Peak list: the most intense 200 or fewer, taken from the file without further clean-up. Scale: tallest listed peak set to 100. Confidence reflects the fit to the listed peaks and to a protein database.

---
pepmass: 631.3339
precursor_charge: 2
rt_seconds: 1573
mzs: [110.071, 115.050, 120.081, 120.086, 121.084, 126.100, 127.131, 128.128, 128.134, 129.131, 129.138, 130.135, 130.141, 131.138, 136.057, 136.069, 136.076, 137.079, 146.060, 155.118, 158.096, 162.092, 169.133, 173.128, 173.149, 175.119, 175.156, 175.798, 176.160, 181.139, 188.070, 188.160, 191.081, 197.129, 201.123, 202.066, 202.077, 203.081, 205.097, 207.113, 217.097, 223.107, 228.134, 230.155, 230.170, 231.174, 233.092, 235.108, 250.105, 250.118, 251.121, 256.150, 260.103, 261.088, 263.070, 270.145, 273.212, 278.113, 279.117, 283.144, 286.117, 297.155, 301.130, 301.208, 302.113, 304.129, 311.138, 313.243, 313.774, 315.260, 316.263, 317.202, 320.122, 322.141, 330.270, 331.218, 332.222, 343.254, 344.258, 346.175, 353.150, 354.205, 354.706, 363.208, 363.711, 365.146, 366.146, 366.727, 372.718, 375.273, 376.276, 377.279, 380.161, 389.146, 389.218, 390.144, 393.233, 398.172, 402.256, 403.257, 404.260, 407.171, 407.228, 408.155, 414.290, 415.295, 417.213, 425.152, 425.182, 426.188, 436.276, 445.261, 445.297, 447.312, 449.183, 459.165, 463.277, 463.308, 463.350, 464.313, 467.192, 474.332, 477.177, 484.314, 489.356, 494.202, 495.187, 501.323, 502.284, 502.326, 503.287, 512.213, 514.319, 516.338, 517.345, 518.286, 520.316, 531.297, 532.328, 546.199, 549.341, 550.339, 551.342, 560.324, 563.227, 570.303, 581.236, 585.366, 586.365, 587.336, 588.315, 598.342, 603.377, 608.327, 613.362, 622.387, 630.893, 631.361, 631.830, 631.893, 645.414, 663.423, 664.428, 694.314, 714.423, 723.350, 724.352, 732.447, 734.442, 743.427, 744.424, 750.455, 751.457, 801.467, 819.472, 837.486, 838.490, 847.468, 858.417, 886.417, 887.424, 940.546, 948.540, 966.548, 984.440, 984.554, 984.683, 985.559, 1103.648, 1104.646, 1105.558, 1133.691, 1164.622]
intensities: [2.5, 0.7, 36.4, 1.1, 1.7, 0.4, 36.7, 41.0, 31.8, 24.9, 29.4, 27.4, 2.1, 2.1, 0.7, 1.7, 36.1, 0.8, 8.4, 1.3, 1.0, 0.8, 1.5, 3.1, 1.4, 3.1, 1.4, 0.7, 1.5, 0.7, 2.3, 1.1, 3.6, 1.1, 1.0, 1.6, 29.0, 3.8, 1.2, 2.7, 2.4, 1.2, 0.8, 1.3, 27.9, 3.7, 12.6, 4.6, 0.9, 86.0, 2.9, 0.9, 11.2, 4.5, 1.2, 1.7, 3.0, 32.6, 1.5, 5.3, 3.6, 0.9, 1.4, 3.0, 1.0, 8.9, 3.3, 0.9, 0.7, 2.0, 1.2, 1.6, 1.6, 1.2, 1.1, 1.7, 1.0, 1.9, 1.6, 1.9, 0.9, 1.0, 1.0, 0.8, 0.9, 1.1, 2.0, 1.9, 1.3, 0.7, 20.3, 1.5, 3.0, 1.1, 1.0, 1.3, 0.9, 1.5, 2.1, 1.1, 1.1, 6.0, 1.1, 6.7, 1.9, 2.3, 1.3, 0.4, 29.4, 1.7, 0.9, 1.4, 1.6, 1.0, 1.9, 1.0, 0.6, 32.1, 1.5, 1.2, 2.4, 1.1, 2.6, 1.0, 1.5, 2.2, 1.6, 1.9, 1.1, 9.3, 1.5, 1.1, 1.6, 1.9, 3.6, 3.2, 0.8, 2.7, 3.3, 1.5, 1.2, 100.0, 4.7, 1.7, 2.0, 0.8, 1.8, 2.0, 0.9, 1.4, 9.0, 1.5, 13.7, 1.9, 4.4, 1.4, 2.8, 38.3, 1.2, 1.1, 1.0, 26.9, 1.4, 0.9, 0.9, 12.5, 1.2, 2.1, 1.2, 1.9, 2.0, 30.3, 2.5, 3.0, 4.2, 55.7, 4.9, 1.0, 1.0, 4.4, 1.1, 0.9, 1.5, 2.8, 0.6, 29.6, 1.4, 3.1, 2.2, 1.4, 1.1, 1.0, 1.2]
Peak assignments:
- 376.28: y1
- 463.31: y2
- 550.34: y3
- 663.42: y4
- 750.46: y5
- 837.49: y6
- 984.55: y7
- 278.11: b2
- 425.18: b3
- 512.21: b4
- 445.30: y2-H2O
- 532.33: y3-H2O
- 645.41: y4-H2O
- 732.45: y5-H2O
- 366.73: y5-H2O^2
- 819.47: y6-H2O
- 966.55: y7-H2O
- 260.10: b2-H2O
- 261.09: b2-NH3
- 407.17: b3-H2O
- 408.16: b3-NH3
- 494.20: b4-H2O
- 495.19: b4-NH3
- 581.24: b5-H2O
- 694.31: b6-H2O
- 250.12: a2
- 173.13: SI-CO internal
- 201.12: SI internal
- 207.11: FS-CO internal
- 217.10: FS-H2O internal
- 235.11: FS internal
- 283.14: YF-CO internal
- 304.13: FSS-H2O internal
- 311.14: YF internal
- 322.14: FSS internal
- 380.16: YFS-H2O internal
- 398.17: YFS internal
- 120.08: imm(F)
- 136.08: imm(Y)
- 230.17: whole tag
- 127.13: reporter
- 128.13: reporter
- 128.13: reporter
- 129.13: reporter
- 129.14: reporter
- 130.14: reporter
- 130.14: reporter
- 131.14: reporter
- 121.08: imm(F) isotope
- 137.08: imm(Y) isotope
- 231.17: whole tag isotope
- 251.12: a2 isotope
- 279.12: b2 isotope
- 377.28: y1 isotope
- 426.19: b3 isotope
- 464.31: y2 isotope
- 551.34: y3 isotope
- 664.43: y4 isotope
- 751.46: y5 isotope
- 838.49: y6 isotope
- 985.56: y7 isotope
Candidates, best first:
- NYFSSISSK(+229.16), 99%
Precursor error: -1.6 ppm; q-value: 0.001; Source protein: Phytanoyl-CoA dioxygenase (EU348_21645, A0A411DTK6); Neutral mass: 1260.653 Da; Stretches of unproven order: N1-Y2

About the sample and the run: Species sampled: Chryseobacterium sp. P567. Conditions of this sample: strain: WX1; material: cells; time: 24 h; medium: doxycycline degradation medium. The peptides result from digestion with trypsin. These are HCD spectra acquired on Orbitrap Exploris 480.